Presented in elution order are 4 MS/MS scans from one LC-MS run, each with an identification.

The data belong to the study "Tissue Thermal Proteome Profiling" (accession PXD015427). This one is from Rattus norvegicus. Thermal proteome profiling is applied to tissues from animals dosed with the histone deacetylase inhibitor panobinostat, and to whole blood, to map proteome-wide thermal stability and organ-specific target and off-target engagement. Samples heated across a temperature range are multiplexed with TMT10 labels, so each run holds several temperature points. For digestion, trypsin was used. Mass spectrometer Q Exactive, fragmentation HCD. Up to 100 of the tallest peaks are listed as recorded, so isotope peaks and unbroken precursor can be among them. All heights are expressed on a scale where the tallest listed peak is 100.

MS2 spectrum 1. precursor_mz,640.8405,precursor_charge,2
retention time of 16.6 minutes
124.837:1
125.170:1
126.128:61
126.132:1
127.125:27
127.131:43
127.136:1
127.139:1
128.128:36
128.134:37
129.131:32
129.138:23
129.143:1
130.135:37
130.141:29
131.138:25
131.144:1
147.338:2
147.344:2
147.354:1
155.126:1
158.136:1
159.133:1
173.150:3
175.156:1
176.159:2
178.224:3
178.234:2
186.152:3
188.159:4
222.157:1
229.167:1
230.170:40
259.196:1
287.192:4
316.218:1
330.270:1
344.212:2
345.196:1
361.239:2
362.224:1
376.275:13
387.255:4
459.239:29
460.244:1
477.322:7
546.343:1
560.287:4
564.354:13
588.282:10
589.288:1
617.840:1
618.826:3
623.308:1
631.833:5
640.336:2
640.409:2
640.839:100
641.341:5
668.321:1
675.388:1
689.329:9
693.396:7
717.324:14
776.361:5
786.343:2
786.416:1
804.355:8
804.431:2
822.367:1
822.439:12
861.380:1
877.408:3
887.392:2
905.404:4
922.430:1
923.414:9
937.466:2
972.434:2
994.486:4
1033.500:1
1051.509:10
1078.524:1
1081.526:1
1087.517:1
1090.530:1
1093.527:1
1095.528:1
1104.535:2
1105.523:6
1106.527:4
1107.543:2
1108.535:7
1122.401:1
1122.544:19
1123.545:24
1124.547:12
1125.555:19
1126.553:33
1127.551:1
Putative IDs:
1. [TMT6plex]-GGN[Deamidated]EESTK[TMT6plex] (prob. 99%)
Chemical formula: C47[13C]8H91N11[15N]2O21
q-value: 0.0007
Species: Rattus norvegicus
Fragment matches: 126.128 [reporter ion], 126.132 [reporter ion], 127.125 [reporter ion], 127.131 [reporter ion], 127.136 [reporter ion], 127.139 [reporter ion], 128.128 [reporter ion], 128.134 [reporter ion], 129.131 [reporter ion], 129.138 [reporter ion], 129.143 [reporter ion], 130.135 [reporter ion], 130.141 [reporter ion], 131.138 [reporter ion], 131.144 [reporter ion], 230.170 [whole tag], 259.196 [a1], 287.192 [b1], 316.218 [a2], 344.212 [b2], 376.275 [y1], 459.239 [b3], 460.244 [b3 iso1], 477.322 [y2], 546.343 [y3-H2O], 560.287 [a4], 564.354 [y3], 588.282 [b4], 589.288 [b4 iso1], 631.833 [prec-H2O++], 640.839 [prec++], 641.341 [prec++ iso1], 675.388 [y4-H2O], 689.329 [a5], 693.396 [y4], 717.324 [b5], 776.361 [a6], 786.343 [b6-H2O], 804.355 [b6], 804.431 [y5-H2O], 822.439 [y5], 877.408 [a7], 887.392 [b7-H2O], 905.404 [b7], 937.466 [y6], 994.486 [y7]

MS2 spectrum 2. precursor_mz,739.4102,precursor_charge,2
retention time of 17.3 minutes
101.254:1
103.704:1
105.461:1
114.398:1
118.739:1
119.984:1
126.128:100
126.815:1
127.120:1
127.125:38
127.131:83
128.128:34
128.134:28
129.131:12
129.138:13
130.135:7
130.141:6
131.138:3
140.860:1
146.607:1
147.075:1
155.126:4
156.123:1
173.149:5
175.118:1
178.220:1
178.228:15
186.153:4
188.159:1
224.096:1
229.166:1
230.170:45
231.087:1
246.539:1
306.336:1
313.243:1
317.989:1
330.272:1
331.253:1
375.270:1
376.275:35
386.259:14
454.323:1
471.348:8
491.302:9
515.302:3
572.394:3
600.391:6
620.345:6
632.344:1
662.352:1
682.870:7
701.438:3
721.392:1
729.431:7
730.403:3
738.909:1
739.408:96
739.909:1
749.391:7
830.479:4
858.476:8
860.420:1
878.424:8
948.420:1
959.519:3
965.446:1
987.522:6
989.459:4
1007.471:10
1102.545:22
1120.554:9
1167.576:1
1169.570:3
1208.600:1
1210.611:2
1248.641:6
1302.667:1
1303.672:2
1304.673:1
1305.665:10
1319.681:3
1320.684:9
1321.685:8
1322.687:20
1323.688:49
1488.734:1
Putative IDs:
1. LK[TMT6plex]EEEEDK[TMT6plex] (prob. 99%)
Chemical formula: C58[13C]8H110N12[15N]2O23
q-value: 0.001
Species: Rattus norvegicus
Fragment matches: 126.128 [reporter ion], 127.120 [reporter ion], 127.125 [reporter ion], 127.131 [reporter ion], 128.128 [reporter ion], 128.134 [reporter ion], 129.131 [reporter ion], 129.138 [reporter ion], 130.135 [reporter ion], 130.141 [reporter ion], 131.138 [reporter ion], 230.170 [whole tag], 376.275 [y1], 454.323 [b2-NH3], 471.348 [b2], 491.302 [y2], 572.394 [a3], 600.391 [b3], 620.345 [y3], 682.870 [y7++], 701.438 [a4], 729.431 [b4], 730.403 [prec-H2O++], 739.408 [prec++], 739.909 [prec++ iso1], 749.391 [y4], 830.479 [a5], 858.476 [b5], 860.420 [y5-H2O], 878.424 [y5], 959.519 [a6], 987.522 [b6], 989.459 [y6-H2O], 1007.471 [y6], 1102.545 [b7]

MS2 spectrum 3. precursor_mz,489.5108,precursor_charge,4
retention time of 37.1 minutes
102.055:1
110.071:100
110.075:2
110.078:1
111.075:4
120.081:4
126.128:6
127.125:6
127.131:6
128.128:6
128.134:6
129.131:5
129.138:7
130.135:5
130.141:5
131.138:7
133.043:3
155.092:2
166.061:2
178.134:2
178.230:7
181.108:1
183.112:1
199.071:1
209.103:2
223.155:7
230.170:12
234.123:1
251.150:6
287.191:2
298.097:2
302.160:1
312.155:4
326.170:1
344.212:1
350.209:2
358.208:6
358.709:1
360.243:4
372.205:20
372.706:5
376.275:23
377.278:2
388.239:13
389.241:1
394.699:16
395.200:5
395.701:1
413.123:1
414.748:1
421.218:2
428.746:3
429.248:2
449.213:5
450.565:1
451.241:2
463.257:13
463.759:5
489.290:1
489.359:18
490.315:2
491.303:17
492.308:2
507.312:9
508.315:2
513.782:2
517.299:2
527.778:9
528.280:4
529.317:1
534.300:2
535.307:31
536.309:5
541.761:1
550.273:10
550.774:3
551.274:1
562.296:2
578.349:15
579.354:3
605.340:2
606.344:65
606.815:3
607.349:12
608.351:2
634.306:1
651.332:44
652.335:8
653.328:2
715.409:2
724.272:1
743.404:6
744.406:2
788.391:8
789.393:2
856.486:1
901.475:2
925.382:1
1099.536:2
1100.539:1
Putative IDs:
1. [TMT6plex]-GTFAHLS[Dehydrated]ELHC[Carbamidomethyl]DK[TMT6plex] (prob. 85%)
2. [TMT6plex]-GTFAHLSE[Dehydrated]LHC[Carbamidomethyl]DK[TMT6plex] (prob. 5%)
Same sequence; the site is what is uncertain.
Chemical formula: C81[13C]8H137N21[15N]2O24S
Fragment matches under the best match: 102.055 [imm. E], 110.071 [imm. H], 111.075 [imm. H iso1], 120.081 [imm. F], 126.128 [reporter ion], 127.125 [reporter ion], 127.131 [reporter ion], 128.128 [reporter ion], 128.134 [reporter ion], 129.131 [reporter ion], 129.138 [reporter ion], 130.135 [reporter ion], 130.141 [reporter ion], 131.138 [reporter ion], 133.043 [imm. C(cam)], 181.108 [internal AH-CO], 183.112 [internal LS[Dehydrated]], 199.071 [internal S[Dehydrated]E], 209.103 [internal AH], 223.155 [internal HL-CO], 230.170 [whole tag], 251.150 [internal HL], 287.191 [b1], 298.097 [internal HC[Carbamidomethyl]], 312.155 [internal LS[Dehydrated]E], 326.170 [y3++], 360.243 [a2], 372.205 [b5++], 372.706 [b5++ iso1], 376.275 [y1], 377.278 [y1 iso1], 388.239 [b2], 389.241 [b2 iso1], 394.699 [y4++], 395.200 [y4++ iso1], 395.701 [y4++ iso2], 413.123 [internal HC[Carbamidomethyl]D], 428.746 [b6++], 429.248 [b6++ iso1], 449.213 [internal HLS[Dehydrated]E], 450.565 [y9+++], 451.241 [y5++], 463.257 [b7++], 463.759 [b7++ iso1], 491.303 [y2], 492.308 [y2 iso1], 507.312 [a3], 508.315 [a3 iso1], 517.299 [b3-H2O], 527.778 [b8++], 528.280 [b8++ iso1], 535.307 [b3], 536.309 [b3 iso1], 541.761 [y7-NH3++], 550.273 [y7++], 550.774 [y7++ iso1], 551.274 [y7++ iso2], 578.349 [a4], 579.354 [a4 iso1], 606.344 [b4], 606.815 [y8++], 607.349 [b4 iso1], 608.351 [b4 iso2], 634.306 [y3-NH3], 651.332 [y3], 652.335 [y3 iso1], 715.409 [a5], 743.404 [b5], 744.406 [b5 iso1], 788.391 [y4], 789.393 [y4 iso1], 856.486 [b6], 901.475 [y5], 1099.536 [y7], 1100.539 [y7 iso1]

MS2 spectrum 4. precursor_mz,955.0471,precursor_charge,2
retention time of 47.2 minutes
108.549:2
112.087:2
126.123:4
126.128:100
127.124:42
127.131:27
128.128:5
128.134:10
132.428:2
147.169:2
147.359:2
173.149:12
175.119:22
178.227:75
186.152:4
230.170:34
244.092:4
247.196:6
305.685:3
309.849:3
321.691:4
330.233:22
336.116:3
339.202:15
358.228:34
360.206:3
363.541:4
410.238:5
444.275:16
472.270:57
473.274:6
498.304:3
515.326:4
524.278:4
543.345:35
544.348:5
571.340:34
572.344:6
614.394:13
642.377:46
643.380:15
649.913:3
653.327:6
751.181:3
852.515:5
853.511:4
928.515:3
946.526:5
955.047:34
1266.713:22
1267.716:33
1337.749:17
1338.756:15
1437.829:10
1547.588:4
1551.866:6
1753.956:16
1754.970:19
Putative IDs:
1. [TMT6plex]-QNVAPLQANEVNILR isolated at M+1 (prob. 99%)
Chemical formula: C80[13C]4H143N24[15N]O25
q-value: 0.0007
Species: Rattus norvegicus
Fragment matches: 112.087 [imm. R-NH3], 126.123 [reporter ion], 126.128 [reporter ion], 127.124 [reporter ion], 127.131 [reporter ion], 128.128 [reporter ion], 128.134 [reporter ion], 175.119 [y1], 230.170 [whole tag], 244.092 [internal NE], 330.233 [a1], 339.202 [internal PLQ], 358.228 [b1], 410.238 [internal APLQ], 444.275 [a2], 472.270 [b2], 473.274 [b2 iso1], 498.304 [y4-NH3], 515.326 [y4], 524.278 [internal PLQAN], 543.345 [a3], 544.348 [a3 iso1], 571.340 [b3], 572.344 [b3 iso1], 614.394 [y5], 642.377 [b4], 643.380 [b4 iso1], 653.327 [internal PLQANE], 852.515 [b6], 853.511 [b6 iso1], 928.515 [y8], 1266.713 [y11], 1267.716 [y11 iso1], 1337.749 [y12], 1338.756 [y12 iso1]